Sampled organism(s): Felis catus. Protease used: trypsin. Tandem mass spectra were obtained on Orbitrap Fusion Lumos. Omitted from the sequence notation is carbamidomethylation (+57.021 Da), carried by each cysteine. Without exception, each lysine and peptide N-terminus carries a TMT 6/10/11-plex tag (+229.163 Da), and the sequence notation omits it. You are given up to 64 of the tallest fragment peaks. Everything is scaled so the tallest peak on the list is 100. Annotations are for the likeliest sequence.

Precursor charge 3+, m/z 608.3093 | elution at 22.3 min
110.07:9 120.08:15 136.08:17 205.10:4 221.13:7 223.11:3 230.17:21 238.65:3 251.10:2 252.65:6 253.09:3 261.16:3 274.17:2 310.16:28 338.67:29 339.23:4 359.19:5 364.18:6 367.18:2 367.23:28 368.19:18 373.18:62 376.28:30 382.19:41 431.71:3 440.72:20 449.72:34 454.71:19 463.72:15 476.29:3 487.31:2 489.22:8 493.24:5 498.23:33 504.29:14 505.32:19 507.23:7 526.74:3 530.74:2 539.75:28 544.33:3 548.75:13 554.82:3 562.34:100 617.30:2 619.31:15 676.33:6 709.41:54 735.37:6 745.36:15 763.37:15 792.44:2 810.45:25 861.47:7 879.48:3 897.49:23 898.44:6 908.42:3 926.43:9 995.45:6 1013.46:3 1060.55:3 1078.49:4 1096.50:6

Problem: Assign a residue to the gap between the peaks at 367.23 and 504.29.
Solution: Delta = 137.06; match: histidine (H) (residue mass 137.06).

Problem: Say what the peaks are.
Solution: 376.28 y(1); 505.32 y(2); 562.34 y(3); 709.41 y(4); 810.45 y(5); 897.49 y(6); 1060.55 y(7); 367.23 b(1); 504.29 b(2); 252.65 b(2)²⁺; 619.31 b(3); 310.16 b(3)²⁺; 676.33 b(4); 338.67 b(4)²⁺; 763.37 b(5); 382.19 b(5)²⁺; 926.43 b(6); 463.72 b(6)²⁺; 1013.46 b(7); 507.23 b(7)²⁺; 487.31 y(2)-H2O; 544.33 y(3)-H2O; 792.44 y(5)-H2O; 879.48 y(6)-H2O; 745.36 b(5)-H2O; 373.18 b(5)-H2O²⁺; 908.42 b(6)-H2O; 454.71 b(6)-H2O²⁺; 995.45 b(7)-H2O; 498.23 b(7)-H2O²⁺; 1096.50 b(8)-H2O; 548.75 b(8)-H2O²⁺; 339.23 a(1); 476.29 a(2); 735.37 a(5); 898.44 a(6); 205.10 internal FG; 223.11 internal SY-CO; 251.10 internal SY; 253.09 internal HD; 110.07 immonium H; 120.08 immonium F; 136.08 immonium Y; 230.17 cleaved tag

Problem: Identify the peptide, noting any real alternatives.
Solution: HHDGSYSTFGEK
Match confidence: 99%

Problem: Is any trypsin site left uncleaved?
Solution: No.

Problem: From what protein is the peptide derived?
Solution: Alpha-2-macroglobulin (A2M, A0ABI7YCN6), residues 1010 to 1021.

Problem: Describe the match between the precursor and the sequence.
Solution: theoretical_mz=608.3090; error=+0.5 ppm.